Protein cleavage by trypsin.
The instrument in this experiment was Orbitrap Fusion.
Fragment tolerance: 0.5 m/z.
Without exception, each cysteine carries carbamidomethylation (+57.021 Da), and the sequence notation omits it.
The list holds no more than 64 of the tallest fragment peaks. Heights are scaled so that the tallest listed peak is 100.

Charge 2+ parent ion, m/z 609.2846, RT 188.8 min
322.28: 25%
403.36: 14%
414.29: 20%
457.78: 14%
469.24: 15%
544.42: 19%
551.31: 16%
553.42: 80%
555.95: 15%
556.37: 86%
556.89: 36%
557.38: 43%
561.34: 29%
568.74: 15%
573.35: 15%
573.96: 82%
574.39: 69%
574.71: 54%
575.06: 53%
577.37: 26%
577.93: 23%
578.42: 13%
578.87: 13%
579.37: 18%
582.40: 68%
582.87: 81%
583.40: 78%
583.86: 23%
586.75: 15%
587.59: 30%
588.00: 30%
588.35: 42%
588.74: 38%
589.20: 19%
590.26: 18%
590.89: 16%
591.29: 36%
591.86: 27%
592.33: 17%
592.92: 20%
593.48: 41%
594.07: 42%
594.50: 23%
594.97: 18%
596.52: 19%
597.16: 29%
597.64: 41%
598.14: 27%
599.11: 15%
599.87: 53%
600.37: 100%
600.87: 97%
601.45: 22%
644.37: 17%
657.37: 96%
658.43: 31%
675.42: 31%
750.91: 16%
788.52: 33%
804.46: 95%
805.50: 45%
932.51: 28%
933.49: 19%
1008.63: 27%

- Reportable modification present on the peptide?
  Yes. Modification list: oxidation on M8.

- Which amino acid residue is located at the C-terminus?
  R, arginine.

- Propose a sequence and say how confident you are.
  VGEQFTSM[+15.9949]FR, very high

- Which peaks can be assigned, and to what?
  322.28 y2 +FR; 469.24 y3 +M[+15.9949]; 556.37 y4 +S; 657.37 y5 +T; 804.46 y6 +F; 932.51 y7 +Q; 414.29 b4; 561.34 b5 +F; 644.37 b6-H2O; 600.37 precursor-H2O²⁺; 658.43 y5 isotope; 805.50 y6 isotope; 933.49 y7 isotope

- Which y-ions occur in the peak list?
  y2, y3, y4, y5, y6 and y7.

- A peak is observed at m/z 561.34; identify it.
  The peak at m/z 561.34 is the ion b5, which here means the first 5 residues (VGEQF), charge 1+.